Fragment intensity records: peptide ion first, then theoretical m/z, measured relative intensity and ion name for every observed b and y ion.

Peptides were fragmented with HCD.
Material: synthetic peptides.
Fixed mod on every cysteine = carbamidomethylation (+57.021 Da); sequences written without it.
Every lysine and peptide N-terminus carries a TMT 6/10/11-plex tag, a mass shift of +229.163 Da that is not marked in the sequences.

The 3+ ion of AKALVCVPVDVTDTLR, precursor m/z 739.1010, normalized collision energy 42
[
(175.12,0.430) "y1"
(288.20,0.080) "y2"
(301.21,0.090) "b1"
(329.74,0.140) "b2++"
(365.25,0.540) "b3++"
(389.25,0.590) "y3"
(421.80,1.000) "b4++"
(471.33,0.640) "b5++"
(504.28,0.050) "y4"
(551.35,0.820) "b6++"
(600.88,0.170) "b7++"
(605.33,0.080) "y5"
(658.47,0.100) "b2"
(704.39,0.390) "y6"
(729.50,0.110) "b3"
(756.45,0.050) "b10++"
(819.42,0.180) "y7"
(842.59,0.140) "b4"
(918.49,0.080) "y8"
(941.65,0.100) "b5"
(1015.54,0.370) "y9"
(1101.69,0.060) "b6"
(1114.61,0.030) "y10"
(1200.75,0.020) "b7"
(1274.64,0.040) "y11"
(1373.71,0.020) "y12"
(1486.79,0.010) "y13"
]

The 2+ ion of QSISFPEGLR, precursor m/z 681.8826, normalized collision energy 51
[
(175.12,1.000) "y1"
(288.20,0.070) "y2"
(345.22,0.440) "y3"
(358.23,0.750) "b1"
(445.26,0.890) "b2"
(558.34,0.410) "b3"
(571.32,0.130) "y5"
(645.38,0.450) "b4"
(718.39,0.030) "y6"
(792.45,0.060) "b5"
(805.42,0.050) "y7"
(1005.54,0.030) "y9"
]

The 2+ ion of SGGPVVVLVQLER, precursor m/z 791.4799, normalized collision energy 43
[
(175.12,0.630) "y1"
(304.16,0.060) "y2"
(317.20,0.210) "b1"
(374.22,0.160) "b2"
(417.25,0.070) "y3"
(431.25,0.430) "b3"
(478.30,0.010) "y8++"
(528.30,0.130) "b4"
(545.30,0.070) "y4"
(627.37,0.950) "b5"
(644.37,0.080) "y5"
(726.43,1.000) "b6"
(757.46,0.080) "y6"
(825.50,0.480) "b7"
(856.53,0.090) "y7"
(938.59,0.160) "b8"
(955.59,0.070) "y8"
(1037.66,0.040) "b9"
(1054.66,0.030) "y9"
(1151.71,0.060) "y10"
(1165.71,0.010) "b10"
(1208.74,0.030) "y11"
(1265.76,0.060) "y12"
]

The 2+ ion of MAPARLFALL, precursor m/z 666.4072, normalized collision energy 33
[
(132.10,0.030) "y1"
(245.19,0.180) "y2"
(361.21,0.430) "b1"
(378.72,0.190) "b5++"
(432.25,0.400) "b2"
(435.27,0.050) "b6++"
(508.80,0.130) "b7++"
(544.32,0.380) "b8++"
(600.34,0.060) "b4"
(600.86,1.000) "b9++"
(900.57,0.320) "y8"
(971.60,0.310) "y9"
(1016.59,0.020) "b7"
(1087.63,0.060) "b8"
]

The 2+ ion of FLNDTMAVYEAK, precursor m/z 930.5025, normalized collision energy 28
[
(376.28,0.390) "y1"
(377.24,0.420) "b1"
(447.31,0.540) "y2"
(490.32,0.260) "b2"
(576.36,0.250) "y3"
(604.37,0.130) "b3"
(719.39,1.000) "b4"
(739.42,0.480) "y4"
(820.44,0.140) "b5"
(838.49,0.200) "y5"
(909.52,0.250) "y6"
(951.48,0.160) "b6"
(1022.52,0.270) "b7"
(1040.56,0.130) "y7"
(1121.59,0.410) "b8"
(1141.61,0.710) "y8"
(1256.64,0.080) "y9"
(1284.65,0.090) "b9"
(1370.68,0.220) "y10"
(1413.69,0.180) "b10"
(1483.77,0.140) "y11"
(1484.73,0.180) "b11"
]

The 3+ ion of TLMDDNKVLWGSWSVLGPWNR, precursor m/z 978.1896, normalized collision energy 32
[
(175.12,0.267) "y1"
(331.22,0.133) "b1"
(444.30,0.067) "b2"
(572.29,0.067) "y4"
(629.32,0.333) "y5"
(638.85,0.267) "b7++"
(688.39,0.800) "b8++"
(690.37,0.200) "b4"
(742.40,0.200) "y6"
(744.93,1.000) "b9++"
(805.40,0.400) "b5"
(837.97,0.333) "b10++"
(866.48,0.267) "b11++"
(909.99,0.200) "b12++"
(928.50,0.267) "y8"
(1046.55,0.133) "b14++"
(1064.59,0.600) "y16++"
(1114.58,0.267) "y9"
(1122.10,0.333) "y17++"
(1152.63,0.333) "b16++"
(1179.61,0.133) "y18++"
(1181.14,0.200) "b17++"
(1201.61,0.200) "y10"
(1258.63,0.467) "y11"
(1301.68,0.133) "y20++"
(1379.72,0.200) "b20++"
(1444.71,0.400) "y12"
(1557.80,0.200) "y13"
]

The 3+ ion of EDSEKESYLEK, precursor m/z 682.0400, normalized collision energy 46
[
(359.21,0.390) "b1"
(376.28,0.680) "y1"
(474.24,1.000) "b2"
(505.32,0.380) "y2"
(524.29,0.070) "b5++"
(561.27,0.240) "b3"
(588.81,0.170) "b6++"
(632.33,0.160) "b7++"
(677.90,0.020) "y7++"
(690.31,0.400) "b4"
(713.86,0.060) "b8++"
(770.40,0.030) "b9++"
(781.47,0.120) "y4"
(785.94,0.020) "y9++"
(834.92,0.010) "b10++"
(843.45,0.020) "y10++"
(868.50,0.180) "y5"
(997.54,0.080) "y6"
(1047.57,0.030) "b5"
(1176.61,0.030) "b6"
(1263.65,0.020) "b7"
]

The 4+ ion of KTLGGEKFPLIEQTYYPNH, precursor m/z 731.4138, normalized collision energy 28
[
(156.08,0.880) "y1"
(270.12,0.100) "y2"
(294.22,0.030) "b1++"
(344.74,0.040) "b2++"
(367.17,1.000) "y3"
(401.28,0.090) "b3++"
(429.79,0.030) "b4++"
(467.97,0.030) "b7+++"
(517.00,0.180) "b8+++"
(522.83,0.030) "b6++"
(530.24,0.140) "y4"
(549.35,0.030) "b9+++"
(587.04,0.320) "b10+++"
(624.74,0.310) "b11+++"
(667.75,0.300) "b12+++"
(693.30,0.040) "y5"
(701.46,0.100) "b7++"
(710.44,0.460) "b13+++"
(744.12,0.910) "b14+++"
(774.99,0.090) "b8++"
(794.35,0.050) "y6"
(798.47,0.500) "b15+++"
(852.83,0.460) "b16+++"
(880.06,0.050) "b10++"
(923.19,0.190) "b18+++"
(936.60,0.090) "b11++"
(1001.12,0.050) "b12++"
(1051.45,0.040) "y8"
(1061.54,0.020) "y16++"
(1065.15,0.040) "b13++"
(1115.67,0.070) "b14++"
(1164.53,0.030) "y9"
(1197.21,0.100) "b15++"
(1278.74,0.040) "b16++"
]

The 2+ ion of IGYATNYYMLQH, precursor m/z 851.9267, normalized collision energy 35
[
(156.08,1.000) "y1"
(284.14,0.080) "y2"
(343.25,0.240) "b1"
(397.22,0.090) "y3"
(400.28,0.130) "b2"
(528.26,0.040) "y4"
(563.34,0.180) "b3"
(634.38,0.280) "b4"
(735.42,0.190) "b5"
(849.47,0.600) "b6"
(1012.53,0.450) "b7"
(1175.59,0.230) "b8"
(1306.63,0.120) "b9"
(1419.72,0.030) "b10"
(1547.78,0.030) "b11"
]

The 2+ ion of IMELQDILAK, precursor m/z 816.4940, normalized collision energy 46
[
(343.25,1.000) "b1"
(376.28,0.460) "y1"
(447.31,0.460) "y2"
(474.29,0.590) "b2"
(560.40,0.270) "y3"
(603.34,0.980) "b3"
(673.48,0.160) "y4"
(716.42,0.240) "b4"
(788.51,0.060) "y5"
(844.48,0.130) "b5"
(916.57,0.030) "y6"
(959.51,0.670) "b6"
(1029.65,0.010) "y7"
(1072.59,0.060) "b7"
(1185.68,0.020) "b8"
]

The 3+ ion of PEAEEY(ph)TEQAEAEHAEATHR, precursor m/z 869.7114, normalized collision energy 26
[
(175.12,0.500) "y1"
(411.20,0.460) "y7++"
(484.26,0.430) "y4"
(511.24,0.450) "y9++"
(575.77,0.430) "y10++"
(611.28,0.420) "y11++"
(613.31,0.280) "y5"
(675.31,0.470) "y12++"
(684.34,0.470) "y6"
(785.39,0.290) "b5"
(821.40,1.000) "y7"
(950.44,0.740) "y8"
(962.40,0.680) "b14++"
(1021.48,0.500) "y9"
(1062.44,0.490) "b16++"
(1129.47,0.330) "b7"
(1217.01,0.340) "b19++"
(1258.51,0.470) "b8"
]

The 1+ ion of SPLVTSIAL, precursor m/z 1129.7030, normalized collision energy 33
[
(203.14,0.010) "y2"
(317.20,0.620) "b1"
(414.26,0.030) "b2"
(504.30,0.010) "y5"
(527.34,0.720) "b3"
(626.41,1.000) "b4"
(727.46,0.530) "b5"
(813.51,0.080) "y8"
(814.49,0.820) "b6"
(927.57,0.480) "b7"
(998.61,0.370) "b8"
]

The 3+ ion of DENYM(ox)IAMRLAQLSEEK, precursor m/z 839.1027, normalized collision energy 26
[
(345.20,0.500) "b1"
(376.28,1.000) "y1"
(474.24,0.500) "b2"
(505.32,0.500) "y2"
(588.28,0.250) "b3"
(634.36,0.250) "y3"
(721.39,1.000) "y4"
(751.35,0.250) "b4"
(962.54,0.250) "y6"
(1033.57,0.500) "y7"
(1146.66,0.500) "y8"
]

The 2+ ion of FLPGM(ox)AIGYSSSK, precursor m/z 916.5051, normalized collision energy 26
[
(376.28,0.070) "y1"
(377.24,0.410) "b1"
(463.31,0.060) "y2"
(490.32,1.000) "b2"
(550.34,0.060) "y3"
(587.38,0.020) "b3"
(637.37,0.110) "y4"
(644.40,0.020) "b4"
(671.85,0.130) "y11++"
(728.39,0.090) "y12++"
(791.43,0.030) "b5"
(800.44,0.050) "y5"
(857.46,0.240) "y6"
(862.47,0.050) "b6"
(970.54,0.070) "y7"
(975.55,0.070) "b7"
(1032.57,0.010) "b8"
(1041.58,0.070) "y8"
(1195.64,0.020) "b9"
(1245.63,0.020) "y10"
(1282.67,0.010) "b10"
(1342.69,0.320) "y11"
(1369.70,0.010) "b11"
(1455.77,0.050) "y12"
(1456.73,0.040) "b12"
]